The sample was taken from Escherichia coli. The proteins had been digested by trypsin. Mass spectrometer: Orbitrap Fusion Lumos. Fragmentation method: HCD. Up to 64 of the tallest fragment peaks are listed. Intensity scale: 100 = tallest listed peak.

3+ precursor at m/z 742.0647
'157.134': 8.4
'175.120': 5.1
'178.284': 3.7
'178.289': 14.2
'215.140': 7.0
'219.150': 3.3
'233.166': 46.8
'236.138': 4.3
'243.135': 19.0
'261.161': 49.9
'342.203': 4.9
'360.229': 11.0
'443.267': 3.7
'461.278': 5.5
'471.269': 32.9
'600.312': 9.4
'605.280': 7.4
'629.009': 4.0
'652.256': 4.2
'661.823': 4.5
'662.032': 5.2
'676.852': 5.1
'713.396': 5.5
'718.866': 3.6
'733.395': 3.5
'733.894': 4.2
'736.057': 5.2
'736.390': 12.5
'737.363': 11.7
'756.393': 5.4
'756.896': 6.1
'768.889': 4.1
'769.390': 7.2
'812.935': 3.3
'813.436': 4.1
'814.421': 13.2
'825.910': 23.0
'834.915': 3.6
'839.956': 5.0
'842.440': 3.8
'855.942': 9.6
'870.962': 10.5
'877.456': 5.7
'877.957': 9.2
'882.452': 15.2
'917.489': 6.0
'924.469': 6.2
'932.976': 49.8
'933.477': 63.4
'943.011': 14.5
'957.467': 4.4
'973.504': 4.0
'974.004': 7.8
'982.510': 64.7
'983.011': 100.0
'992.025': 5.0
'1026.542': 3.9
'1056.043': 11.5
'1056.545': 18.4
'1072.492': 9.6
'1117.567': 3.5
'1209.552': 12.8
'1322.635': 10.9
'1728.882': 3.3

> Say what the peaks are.
175.120	y1 +R
471.269	y4 +PAQ
236.138	y4^2
600.312	y5 +E
713.396	y6 +L
842.440	y7 +E
957.467	y8 +D
1072.492	y9 +D
1209.552	y10 +H
605.280	y10^2
1322.635	y11 +L
661.823	y11^2
768.889	y13^2 +TI
825.910	y14^2 +N
882.452	y15^2 +L
932.976	y16^2 +T
982.510	y17^2 +V
1056.043	y18^2 +F
261.161	b2 +IF
360.229	b3 +V
461.278	b4 +T
756.393	b13^2
812.935	b14^2 +L
877.456	b15^2 +E
924.469	y16-17^2
973.504	y17-18^2
974.004	y17-17^2
443.267	b4-18
233.166	a2
736.057	precursor-18^3
736.390	precursor-17^3
215.140	internal TL
243.135	internal EL
756.896	b13^2+i
769.390	y13^2+i
813.436	b14^2+i
877.957	b15^2+i
933.477	y16^2+i
983.011	y17^2+i
1056.545	y18^2+i

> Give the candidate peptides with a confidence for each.
IFVTLNTILHDDELEPAQR (almost certain)